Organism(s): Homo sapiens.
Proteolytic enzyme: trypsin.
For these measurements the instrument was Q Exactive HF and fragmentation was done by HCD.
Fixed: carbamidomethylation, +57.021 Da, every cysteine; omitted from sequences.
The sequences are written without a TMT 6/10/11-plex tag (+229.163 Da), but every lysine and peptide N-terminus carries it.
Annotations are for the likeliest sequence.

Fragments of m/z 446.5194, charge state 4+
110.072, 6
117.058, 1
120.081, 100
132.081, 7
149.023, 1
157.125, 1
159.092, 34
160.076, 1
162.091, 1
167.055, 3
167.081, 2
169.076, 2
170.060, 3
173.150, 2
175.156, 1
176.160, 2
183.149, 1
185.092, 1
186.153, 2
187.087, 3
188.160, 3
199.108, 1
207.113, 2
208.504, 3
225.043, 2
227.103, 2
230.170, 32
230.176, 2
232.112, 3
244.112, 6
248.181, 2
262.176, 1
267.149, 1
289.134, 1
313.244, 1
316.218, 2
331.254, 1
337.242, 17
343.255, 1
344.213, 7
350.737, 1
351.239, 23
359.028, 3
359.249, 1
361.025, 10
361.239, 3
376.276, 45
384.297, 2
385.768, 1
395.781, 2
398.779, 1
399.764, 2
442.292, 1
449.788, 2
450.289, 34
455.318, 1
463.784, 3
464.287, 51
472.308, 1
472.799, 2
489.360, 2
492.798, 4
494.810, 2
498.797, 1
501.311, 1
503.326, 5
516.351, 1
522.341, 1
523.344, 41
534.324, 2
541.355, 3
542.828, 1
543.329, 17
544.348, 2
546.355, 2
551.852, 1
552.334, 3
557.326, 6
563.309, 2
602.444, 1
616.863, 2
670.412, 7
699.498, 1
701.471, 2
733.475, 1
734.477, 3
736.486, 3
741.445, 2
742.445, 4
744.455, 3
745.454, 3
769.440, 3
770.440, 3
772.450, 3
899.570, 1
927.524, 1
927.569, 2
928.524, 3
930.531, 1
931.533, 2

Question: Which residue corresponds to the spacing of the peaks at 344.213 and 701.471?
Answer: The gap is 357.258, which matches lysine (K) with a TMT 6/10/11-plex tag, residue mass 357.258.

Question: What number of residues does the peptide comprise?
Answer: 8 residues long.

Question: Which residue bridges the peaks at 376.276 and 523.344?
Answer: Observed 147.068, residue mass 147.068, matched to phenylalanine (F).

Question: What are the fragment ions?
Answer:
y1 376.28
y2 523.34
y2++ 262.18
y3 670.41
b1 344.21
b2 701.47
b2++ 351.24
b3++ 399.76
b4 927.57
b4++ 464.29
b5++ 557.33
y1-NH3 359.25
a1 316.22
a4 899.57
PE-CO internal 199.11
PE internal 227.10
KP internal 455.32
KPEW internal 770.44
imm F 120.08
imm W 159.09
tag ion 230.17

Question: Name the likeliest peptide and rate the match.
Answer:
  NKPEWFFK | firm

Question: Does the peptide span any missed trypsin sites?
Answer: No, none.

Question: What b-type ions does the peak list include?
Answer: b1, b2, b3, b4 and b5.

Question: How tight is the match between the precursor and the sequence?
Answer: The calculated value is m/z 446.5182, and the resulting error is +2.7 ppm.

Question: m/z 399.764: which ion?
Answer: m/z 399.764 corresponds to b3++, i.e. the first 3 residues (NKP), charge 2+.